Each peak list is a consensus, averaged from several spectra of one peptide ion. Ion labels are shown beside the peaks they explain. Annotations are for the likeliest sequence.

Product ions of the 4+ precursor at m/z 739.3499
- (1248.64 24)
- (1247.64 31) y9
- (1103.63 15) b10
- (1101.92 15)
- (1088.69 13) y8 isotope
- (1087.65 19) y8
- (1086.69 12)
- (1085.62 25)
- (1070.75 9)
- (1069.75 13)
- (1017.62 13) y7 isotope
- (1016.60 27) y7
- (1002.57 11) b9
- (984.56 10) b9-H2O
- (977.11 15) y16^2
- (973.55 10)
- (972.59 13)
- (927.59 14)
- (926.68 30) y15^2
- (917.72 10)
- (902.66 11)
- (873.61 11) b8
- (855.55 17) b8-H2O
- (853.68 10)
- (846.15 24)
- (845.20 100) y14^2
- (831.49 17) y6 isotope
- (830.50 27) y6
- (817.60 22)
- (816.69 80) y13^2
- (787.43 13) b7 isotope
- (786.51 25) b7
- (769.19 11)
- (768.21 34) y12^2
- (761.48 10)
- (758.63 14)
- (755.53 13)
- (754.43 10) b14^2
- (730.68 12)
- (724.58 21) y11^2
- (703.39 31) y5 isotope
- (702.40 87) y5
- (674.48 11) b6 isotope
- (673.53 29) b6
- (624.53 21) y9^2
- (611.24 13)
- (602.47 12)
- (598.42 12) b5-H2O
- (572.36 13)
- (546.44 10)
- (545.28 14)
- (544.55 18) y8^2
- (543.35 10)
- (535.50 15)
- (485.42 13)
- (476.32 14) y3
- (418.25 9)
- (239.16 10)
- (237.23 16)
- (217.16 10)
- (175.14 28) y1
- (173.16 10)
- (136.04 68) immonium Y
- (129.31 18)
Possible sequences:
1. ITHTYGLSETYGPSTVC(cam)AWKPEWDR [99%]
Chemical formula: C133H192N34O41S
Order not shown by the fragments: I1-G6, T15-V16, P21-E22, W23-D24

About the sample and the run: Material from Zea mays was analysed. Fragmented using HCD. Low-resolution MS/MS; allow 0.5 m/z on fragment masses.